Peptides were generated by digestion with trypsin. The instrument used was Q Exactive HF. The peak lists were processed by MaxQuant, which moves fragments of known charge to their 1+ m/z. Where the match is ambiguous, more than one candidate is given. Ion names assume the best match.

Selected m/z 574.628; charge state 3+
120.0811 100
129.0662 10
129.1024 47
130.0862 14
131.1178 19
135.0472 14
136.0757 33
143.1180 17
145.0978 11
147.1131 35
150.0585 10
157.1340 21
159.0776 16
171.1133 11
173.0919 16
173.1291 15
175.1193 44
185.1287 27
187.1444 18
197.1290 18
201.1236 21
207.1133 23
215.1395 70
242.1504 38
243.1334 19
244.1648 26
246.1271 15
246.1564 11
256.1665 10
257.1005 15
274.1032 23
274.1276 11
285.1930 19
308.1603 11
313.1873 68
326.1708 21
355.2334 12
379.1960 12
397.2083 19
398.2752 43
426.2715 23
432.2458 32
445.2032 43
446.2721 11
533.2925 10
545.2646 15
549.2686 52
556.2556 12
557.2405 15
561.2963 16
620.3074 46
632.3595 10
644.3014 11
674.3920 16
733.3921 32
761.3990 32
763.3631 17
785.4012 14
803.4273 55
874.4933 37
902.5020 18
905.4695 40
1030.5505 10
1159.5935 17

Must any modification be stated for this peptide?
None.

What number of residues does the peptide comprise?
It has 15 residues.

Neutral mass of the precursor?
Applying (m/z − 1.00728) × 3 yields 1720.862 Da.

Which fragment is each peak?
147.1131,y1 +K
446.2721,y4 +NGK
561.2963,y5 +D
674.3920,y6 +L
803.4273,y7 +E
902.5020,y8 +V
1030.5505,y9 +Q
1159.5935,y10 +E
129.1024,y1-H2O
130.0862,y1-NH3
545.2646,b5-H2O
207.1133,a2
120.0811,immonium F

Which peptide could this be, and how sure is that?
FSNTLEQVELDNGKK
Probability correct: 0.99

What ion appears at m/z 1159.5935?
That's y10 at m/z 1159.5935, in other words the last 10 residues (EQVELDNGKK), charge 1+.

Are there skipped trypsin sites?
1 missed, following K14.